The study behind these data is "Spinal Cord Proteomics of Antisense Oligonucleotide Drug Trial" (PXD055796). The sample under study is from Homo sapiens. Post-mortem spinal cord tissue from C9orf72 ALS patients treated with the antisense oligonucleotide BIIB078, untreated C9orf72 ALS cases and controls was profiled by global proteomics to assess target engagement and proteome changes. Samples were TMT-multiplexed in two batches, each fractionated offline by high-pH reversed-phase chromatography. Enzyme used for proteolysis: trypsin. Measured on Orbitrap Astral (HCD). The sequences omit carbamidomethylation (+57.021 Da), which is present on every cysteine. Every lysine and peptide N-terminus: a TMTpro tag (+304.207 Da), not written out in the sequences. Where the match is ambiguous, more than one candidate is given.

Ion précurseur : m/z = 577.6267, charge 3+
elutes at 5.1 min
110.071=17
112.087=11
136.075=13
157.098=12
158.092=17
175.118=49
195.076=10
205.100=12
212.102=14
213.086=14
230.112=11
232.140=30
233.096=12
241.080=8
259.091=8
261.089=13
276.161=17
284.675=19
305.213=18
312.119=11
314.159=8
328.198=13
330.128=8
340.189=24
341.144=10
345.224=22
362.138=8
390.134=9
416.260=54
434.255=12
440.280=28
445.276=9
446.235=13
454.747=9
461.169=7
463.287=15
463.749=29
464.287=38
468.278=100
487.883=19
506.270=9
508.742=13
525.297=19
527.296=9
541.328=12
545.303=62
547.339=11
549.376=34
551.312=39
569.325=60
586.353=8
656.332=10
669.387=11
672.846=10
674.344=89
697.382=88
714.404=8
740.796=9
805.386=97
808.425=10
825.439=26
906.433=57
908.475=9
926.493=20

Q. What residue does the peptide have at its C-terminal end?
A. Arginine, i.e. R.

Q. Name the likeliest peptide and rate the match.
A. YTQQTMEEALGR
Confidence in the match: almost certain, 99%

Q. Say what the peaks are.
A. {"imm R-NH3": 112.087, "imm Y": 136.075, "y1-NH3": 158.092, "y1": 175.118, "internal-TM-CO": 205.100, "internal-TQ-H2O": 212.102, "internal-TQ": 230.112, "y2": 232.140, "internal-TM": 233.096, "internal-EE-H2O": 241.080, "internal-EE": 259.091, "internal-ME": 261.089, "whole tag": 305.213, "internal-EEA-H2O": 312.119, "y3-NH3": 328.198, "internal-EEA": 330.128, "y3": 345.224, "internal-TME": 362.138, "internal-MEE": 390.134, "y4": 416.260, "a1": 440.280, "internal-MEEA": 461.169, "b1": 468.278, "y9-H2O++": 508.742, "y5-H2O": 527.296, "a2": 541.328, "y5": 545.303, "b2-H2O": 551.312, "b2": 569.325, "y6-H2O": 656.332, "a3": 669.387, "y6": 674.344, "b3": 697.382, "y7": 805.386, "b4": 825.439, "y8": 906.433, "b5-H2O": 908.475, "b5": 926.493}

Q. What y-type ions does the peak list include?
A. y1, y2, y3, y4, y5, y6, y7 and y8.

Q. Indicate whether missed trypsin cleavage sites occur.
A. No missed cleavages.